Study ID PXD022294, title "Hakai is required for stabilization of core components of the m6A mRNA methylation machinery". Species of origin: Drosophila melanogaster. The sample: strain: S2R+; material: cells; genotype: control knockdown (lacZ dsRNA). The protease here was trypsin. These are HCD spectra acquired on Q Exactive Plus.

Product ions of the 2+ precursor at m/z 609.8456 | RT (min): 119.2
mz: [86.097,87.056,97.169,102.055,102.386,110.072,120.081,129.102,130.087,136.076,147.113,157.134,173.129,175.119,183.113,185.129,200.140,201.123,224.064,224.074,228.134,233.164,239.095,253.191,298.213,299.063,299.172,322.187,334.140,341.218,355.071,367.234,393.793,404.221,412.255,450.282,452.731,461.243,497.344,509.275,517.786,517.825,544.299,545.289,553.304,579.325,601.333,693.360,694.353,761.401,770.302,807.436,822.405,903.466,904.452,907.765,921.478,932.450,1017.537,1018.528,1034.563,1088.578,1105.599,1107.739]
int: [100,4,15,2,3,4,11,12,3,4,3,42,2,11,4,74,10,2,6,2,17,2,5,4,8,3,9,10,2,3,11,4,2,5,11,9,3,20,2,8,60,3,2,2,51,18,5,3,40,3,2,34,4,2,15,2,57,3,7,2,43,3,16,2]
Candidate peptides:
1. IALNLDEKFR - very strong, 99%
Mods: none
Calculated monoisotopic mass: 1217.6768 Da
Precursor error: -0.1 ppm
Bond coverage: 9 of 9
Residues whose order the peaks leave open: none
Matched peaks: 86.097 [immonium L/I]; 185.129 [b2]; 517.786 [y8++]; 921.478 [y7]; 553.304 [y9++]; 1034.563 [y8]; 157.134 [a2]; 694.353 [y5]; 807.436 [y6]; 461.243 [y7++]; 579.325 [y4]; 228.134 [int LN]; 1105.599 [y9]; 904.452 [y7-NH3]; 412.255 [b4]; 120.081 [immonium F]; 175.119 [y1]; 200.140 [int LN-CO]; 322.187 [y2]; 299.172 [int ALN]; 450.282 [y3]; 298.213 [b3]; 509.275 [y8-NH3++]; 1017.537 [y8-NH3]; 404.221 [y6++]; 601.333 [parent-NH3++]; 87.056 [immonium N]; 452.731 [y7-NH3++]; 1088.578 [y9-NH3]; 341.218 [int LNL]; 102.055 [immonium E]; 544.299 [y9-H2O++]; 903.466 [y7-H2O]